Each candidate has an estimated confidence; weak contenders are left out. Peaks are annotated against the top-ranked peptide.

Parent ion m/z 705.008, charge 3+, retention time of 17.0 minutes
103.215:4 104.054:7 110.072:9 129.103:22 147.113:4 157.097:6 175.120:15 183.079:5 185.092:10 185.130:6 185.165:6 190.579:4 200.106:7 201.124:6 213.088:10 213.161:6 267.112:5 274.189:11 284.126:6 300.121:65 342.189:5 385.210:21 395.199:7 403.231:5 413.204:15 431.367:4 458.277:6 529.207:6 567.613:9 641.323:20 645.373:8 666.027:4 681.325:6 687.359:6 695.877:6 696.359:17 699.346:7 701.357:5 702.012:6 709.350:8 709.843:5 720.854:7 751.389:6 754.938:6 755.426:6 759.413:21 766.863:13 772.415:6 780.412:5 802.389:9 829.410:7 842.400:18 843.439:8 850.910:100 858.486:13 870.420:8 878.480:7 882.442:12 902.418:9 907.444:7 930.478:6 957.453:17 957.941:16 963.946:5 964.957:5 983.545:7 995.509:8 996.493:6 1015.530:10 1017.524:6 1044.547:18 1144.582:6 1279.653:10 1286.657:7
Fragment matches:
ion	m/z
y1 +R	175.120
y2 +V	274.189
y3 +E	403.231
y6 +GGK	645.373
y7 +N	759.413
y8 +V	858.486
y10 +GE	1044.547
y12 +NQ	1286.657
y13^2 +M	709.350
y14^2 +D	766.863
y15^2 +A	802.389
y16^2 +P	850.910
y17^2 +L	907.444
y18^2 +D	964.957
b2 +SP	185.092
b3 +D	300.121
b4 +L	413.204
y16-NH3^2	842.400
b4-H2O	395.199
a2	157.097
a4	385.210
PD internal	213.088
PAD internal	284.126
PADMN internal	529.207
imm M	104.054
Hits:
#1 SPDLPADMNQGEVNGGKEVR - 99%
PTMs: none
Molecular formula: C86H141N27O33S
Intensity explained: 52%
Species: Acididesulfobacillus acetoxydans
Precursor neutral mass: 2112.002 Da
Order not shown by the fragments: S1-P2, N9-Q10, G11-E12, G15-K17

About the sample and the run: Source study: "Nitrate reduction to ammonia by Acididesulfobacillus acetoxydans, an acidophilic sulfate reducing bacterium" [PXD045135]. Sample from Acididesulfobacillus acetoxydans. Sample conditions: strain: DSM 29876; material: cells; medium: anoxic basal medium with glycerol and yeast extract; time: mid-exponential phase; treatment: sulfate as electron acceptor (20 mM sulfate). The protein sample was treated with trypsin for digestion. Instrument: Orbitrap Exploris 480, HCD.